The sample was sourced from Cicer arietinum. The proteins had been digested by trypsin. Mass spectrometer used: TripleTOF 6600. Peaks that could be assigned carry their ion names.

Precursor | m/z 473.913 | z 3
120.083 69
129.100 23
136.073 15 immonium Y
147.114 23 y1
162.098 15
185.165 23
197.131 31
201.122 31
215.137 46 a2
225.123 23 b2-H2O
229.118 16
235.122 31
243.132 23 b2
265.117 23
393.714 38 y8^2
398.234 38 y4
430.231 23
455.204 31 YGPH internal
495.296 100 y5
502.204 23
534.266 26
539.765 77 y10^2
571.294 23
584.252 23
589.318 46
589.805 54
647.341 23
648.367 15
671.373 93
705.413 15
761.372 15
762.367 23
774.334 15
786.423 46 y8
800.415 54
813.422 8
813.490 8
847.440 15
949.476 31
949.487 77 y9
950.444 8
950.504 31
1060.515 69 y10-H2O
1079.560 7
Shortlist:
* ELVEYGPHPPPGK (99%)
Theoretical neutral mass: 1418.7194 Da
Bonds covered: 7 of 12
Protein's organism: Cicer arietinum
Precursor neutral mass: 1418.717 Da
Stretches of unproven order: E1-L2, G6-H8, P10-G12